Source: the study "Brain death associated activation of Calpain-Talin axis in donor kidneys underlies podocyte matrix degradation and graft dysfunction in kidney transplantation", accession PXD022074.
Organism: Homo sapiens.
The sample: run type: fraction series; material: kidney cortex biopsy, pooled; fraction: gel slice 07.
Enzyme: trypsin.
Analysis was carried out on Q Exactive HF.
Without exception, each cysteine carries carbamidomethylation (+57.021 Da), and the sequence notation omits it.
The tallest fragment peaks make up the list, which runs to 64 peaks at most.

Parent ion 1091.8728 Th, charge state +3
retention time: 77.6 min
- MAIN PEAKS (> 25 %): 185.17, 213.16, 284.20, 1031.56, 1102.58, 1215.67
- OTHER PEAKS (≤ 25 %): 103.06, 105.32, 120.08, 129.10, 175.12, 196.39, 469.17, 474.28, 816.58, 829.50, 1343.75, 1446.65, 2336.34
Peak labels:
- 175.12: y1
- 474.28: y3
- 829.50: y6
- 1031.56: y8
- 1102.58: y9
- 1215.67: y10
- 1343.75: y11
- 213.16: b2
- 284.20: b3
- 185.17: a2
Potential peptides:
1. VLAVNQENEHLM(+15.99)EDYEKLASDLLEWIR: very likely
Formula: C144H225N37O48S
Theoretical neutral mass: 3272.6023 Da
Precursor error: -1.8 ppm
Intensity explained: 77%
From protein: Alpha-actinin-4 (ACTN4, O43707)
Position in protein: 284-310
Residues whose order the peaks leave open: V1-L2, V4-E16, S20-D21, L22-E24, W25-I26